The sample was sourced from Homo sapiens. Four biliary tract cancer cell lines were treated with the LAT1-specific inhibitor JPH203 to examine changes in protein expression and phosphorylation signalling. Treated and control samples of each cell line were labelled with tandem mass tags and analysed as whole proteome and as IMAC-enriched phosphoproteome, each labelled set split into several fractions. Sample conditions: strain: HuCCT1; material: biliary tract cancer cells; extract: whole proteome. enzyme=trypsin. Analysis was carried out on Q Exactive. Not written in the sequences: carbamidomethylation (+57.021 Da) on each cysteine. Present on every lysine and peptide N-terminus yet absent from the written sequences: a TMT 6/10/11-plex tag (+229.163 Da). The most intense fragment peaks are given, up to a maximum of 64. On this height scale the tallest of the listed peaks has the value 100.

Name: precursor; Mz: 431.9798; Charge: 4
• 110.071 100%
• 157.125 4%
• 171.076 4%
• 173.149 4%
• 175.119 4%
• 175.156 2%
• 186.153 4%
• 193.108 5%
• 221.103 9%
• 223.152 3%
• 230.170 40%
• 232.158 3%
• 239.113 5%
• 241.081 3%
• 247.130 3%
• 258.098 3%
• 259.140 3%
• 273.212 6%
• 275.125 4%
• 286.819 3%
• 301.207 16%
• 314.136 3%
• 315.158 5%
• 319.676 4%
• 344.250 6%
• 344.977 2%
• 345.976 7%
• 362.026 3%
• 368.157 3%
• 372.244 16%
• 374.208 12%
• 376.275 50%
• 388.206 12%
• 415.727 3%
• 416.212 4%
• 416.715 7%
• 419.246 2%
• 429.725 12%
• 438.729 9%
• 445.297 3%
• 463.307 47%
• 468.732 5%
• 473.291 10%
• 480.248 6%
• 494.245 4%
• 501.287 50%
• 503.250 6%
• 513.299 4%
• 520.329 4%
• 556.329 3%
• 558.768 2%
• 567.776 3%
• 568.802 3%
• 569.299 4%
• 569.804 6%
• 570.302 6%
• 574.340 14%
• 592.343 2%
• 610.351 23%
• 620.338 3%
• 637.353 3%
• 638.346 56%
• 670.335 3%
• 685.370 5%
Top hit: AAQ[Deamidated]HHTEEQSK - 99%
PTMs: deamidation on Q3; Monoisotopic mass: 1723.8895 Da; Backbone bonds with an ion: 10 of 10; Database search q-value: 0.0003; From protein: RNA-binding protein 28 (RBM28, Q9NW13); Residues: 623-633; Organism: Homo sapiens; Residues whose order the peaks leave open: none
Annotated peaks: 376.28 [y1]; 463.31 [y2]; 232.16 [y2++]; 301.21 [b1]; 372.24 [b2]; 501.29 [b3]; 638.35 [b4]; 319.68 [b4++]; 388.21 [b5++]; 259.14 [b5+++]; 438.73 [b6++]; 503.25 [b7++]; 567.78 [b8++]; 445.30 [y2-H2O]; 223.15 [y2-H2O++]; 574.34 [y3-NH3]; 416.72 [y5-NH3++]; 620.34 [b4-H2O]; 429.73 [b6-H2O++]; 494.25 [b7-H2O++]; 558.77 [b8-H2O++]; 273.21 [a1]; 344.25 [a2]; 473.29 [a3]; 610.35 [a4]; 221.10 [HT-H2O internal]; 239.11 [HT internal]; 247.13 [HH-CO internal]; 275.13 [HH internal]; 368.16 [HTE internal]; 110.07 [imm H]; 230.17 [tag ion]